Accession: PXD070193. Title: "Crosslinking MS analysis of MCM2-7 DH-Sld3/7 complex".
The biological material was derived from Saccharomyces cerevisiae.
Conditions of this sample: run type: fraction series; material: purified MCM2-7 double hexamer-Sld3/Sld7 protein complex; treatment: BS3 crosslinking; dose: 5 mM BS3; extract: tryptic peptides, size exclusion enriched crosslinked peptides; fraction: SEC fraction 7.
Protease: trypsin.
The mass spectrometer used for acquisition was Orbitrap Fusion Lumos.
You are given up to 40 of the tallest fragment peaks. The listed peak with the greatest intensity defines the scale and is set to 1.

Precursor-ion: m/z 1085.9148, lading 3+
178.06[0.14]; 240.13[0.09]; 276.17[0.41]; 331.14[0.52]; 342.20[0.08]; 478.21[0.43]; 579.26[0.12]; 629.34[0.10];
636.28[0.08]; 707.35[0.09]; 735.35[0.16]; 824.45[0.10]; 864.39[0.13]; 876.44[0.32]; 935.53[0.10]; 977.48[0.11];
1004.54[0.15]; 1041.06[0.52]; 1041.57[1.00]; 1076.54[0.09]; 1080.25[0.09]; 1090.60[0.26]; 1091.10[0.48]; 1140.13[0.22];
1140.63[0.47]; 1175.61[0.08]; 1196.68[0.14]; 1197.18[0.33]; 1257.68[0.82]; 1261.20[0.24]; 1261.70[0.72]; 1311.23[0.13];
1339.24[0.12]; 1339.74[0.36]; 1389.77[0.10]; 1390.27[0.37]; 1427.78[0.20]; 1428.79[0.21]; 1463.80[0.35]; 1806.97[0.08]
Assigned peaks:
- 276.17: y2
- 876.44: y8
- 1004.54: y9
- 1257.68: y12
- 629.34: y12^2+
- 1427.78: y14
- 1041.06: y20^2+
- 1090.60: y21^2+
- 1140.13: y22^2+
- 1196.68: y23^2+
- 1261.20: y24^2+
- 1339.24: y26^2+
- 1389.77: y27^2+
- 331.14: b2
- 478.21: b3
- 579.26: b4
- 636.28: b5
- 735.35: b6
- 864.39: b7
- 977.48: b8
- 1076.54: b9
- 1175.61: b10
- 707.35: a6
- 1080.25: precursor-NH3^3+
- 342.20: int VEI
- 1041.57: y20^2+ iso1
- 1091.10: y21^2+ iso1
- 1140.63: y22^2+ iso1
- 1197.18: y23^2+ iso1
- 1339.74: y26^2+ iso1
- 1428.79: y14 iso1
Possible peptides:
  C[Carbamidomethyl]K[Acetyl]FTGVEIVVPDVTQLGLPGVKPSSTLDTR (prob. 35%)
Precursor neutral mass: 3254.723 Da